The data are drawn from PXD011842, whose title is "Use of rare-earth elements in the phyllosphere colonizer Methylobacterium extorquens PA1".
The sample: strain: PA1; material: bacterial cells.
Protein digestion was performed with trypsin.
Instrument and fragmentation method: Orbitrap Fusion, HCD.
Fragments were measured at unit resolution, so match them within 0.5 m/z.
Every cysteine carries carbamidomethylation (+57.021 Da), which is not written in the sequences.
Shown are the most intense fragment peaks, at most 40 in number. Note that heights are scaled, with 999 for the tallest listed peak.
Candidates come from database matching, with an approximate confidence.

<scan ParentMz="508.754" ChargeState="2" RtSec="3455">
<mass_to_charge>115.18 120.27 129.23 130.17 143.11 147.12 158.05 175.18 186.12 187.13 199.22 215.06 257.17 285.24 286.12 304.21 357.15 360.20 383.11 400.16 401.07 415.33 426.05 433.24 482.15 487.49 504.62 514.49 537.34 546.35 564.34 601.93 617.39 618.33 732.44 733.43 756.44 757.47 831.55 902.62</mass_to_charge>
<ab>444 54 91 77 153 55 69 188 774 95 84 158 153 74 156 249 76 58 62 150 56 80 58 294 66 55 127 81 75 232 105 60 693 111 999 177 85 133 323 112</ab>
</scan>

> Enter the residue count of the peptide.
Number of residues: 9.

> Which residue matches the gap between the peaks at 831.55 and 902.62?
That is a gap of 71.07, so it matches alanine (A) (residue mass 71.04).

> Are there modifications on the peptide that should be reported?
Yes. The peptide carries the following: carbamylation on the N-terminus.

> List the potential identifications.
[+43.0058]-AAVDALEER (0.90)

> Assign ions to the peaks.
115.18  b1
175.18  y1
186.12  b2
257.17  a3
285.24  b3
286.12  y2-H2O
304.21  y2
400.16  b4
401.07  b4 isotope
415.33  y3-H2O
433.24  y3
546.35  y4
617.39  y5
618.33  y5 isotope
732.44  y6
733.43  y6 isotope
831.55  y7
902.62  y8

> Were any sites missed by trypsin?
Zero missed sites.

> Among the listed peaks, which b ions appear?
b1, b2, b3 and b4.